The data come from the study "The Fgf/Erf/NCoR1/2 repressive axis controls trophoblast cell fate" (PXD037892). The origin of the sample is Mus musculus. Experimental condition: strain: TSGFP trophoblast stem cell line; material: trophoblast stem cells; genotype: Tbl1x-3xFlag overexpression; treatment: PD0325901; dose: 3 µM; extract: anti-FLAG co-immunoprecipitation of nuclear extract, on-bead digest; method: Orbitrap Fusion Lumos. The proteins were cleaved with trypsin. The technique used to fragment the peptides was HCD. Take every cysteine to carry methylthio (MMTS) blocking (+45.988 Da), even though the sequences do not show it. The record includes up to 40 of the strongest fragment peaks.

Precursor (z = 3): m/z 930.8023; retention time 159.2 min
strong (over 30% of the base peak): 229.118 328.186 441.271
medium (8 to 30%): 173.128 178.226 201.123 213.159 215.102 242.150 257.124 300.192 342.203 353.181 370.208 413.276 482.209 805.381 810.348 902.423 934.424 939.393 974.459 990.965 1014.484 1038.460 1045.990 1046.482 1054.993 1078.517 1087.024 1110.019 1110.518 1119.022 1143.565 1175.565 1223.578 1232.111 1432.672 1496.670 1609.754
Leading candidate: IDVLLQQIEELGSEGKVEEAQGMM[Oxidation]K
P(correct): 50%
Other contenders: IDVLLQQIEELGSEGKVEEAQGM[Oxidation]MK (confidence 50%)
The peaks do not settle the modification site.
From protein: Luc7-like protein 3 (Luc7l3, Q5SUF2) | Species: Mus musculus | Observed mass: 2789.385 Da
Assignments under the best match: 201.123: a2 | 213.159: internal VL | 215.102: internal DV | 229.118: b2 | 242.150: internal LQ | 257.124: internal QQ | 300.192: a3 | 328.186: b3 | 370.208: internal LQQ | 413.276: a4 | 441.271: b4 | 482.209: y4 | 805.381: y15²⁺ | 810.348: y7 | 902.423: y17-CH4SO²⁺ | 934.424: y17²⁺ | 939.393: y8 | 974.459: y9-CH4SO | 990.965: y18²⁺ | 1038.460: y9 | 1045.990: y19-H2O²⁺ | 1046.482: y19-NH3²⁺ | 1054.993: y19²⁺ | 1087.024: y20-CH4SO²⁺ | 1110.019: y20-H2O²⁺ | 1110.518: y20-NH3²⁺ | 1119.022: y20²⁺ | 1143.565: y21-CH4SO²⁺ | 1175.565: y21²⁺ | 1223.578: y11 | 1232.111: y22²⁺ | 1432.672: y14-CH4SO | 1496.670: y14 | 1609.754: y15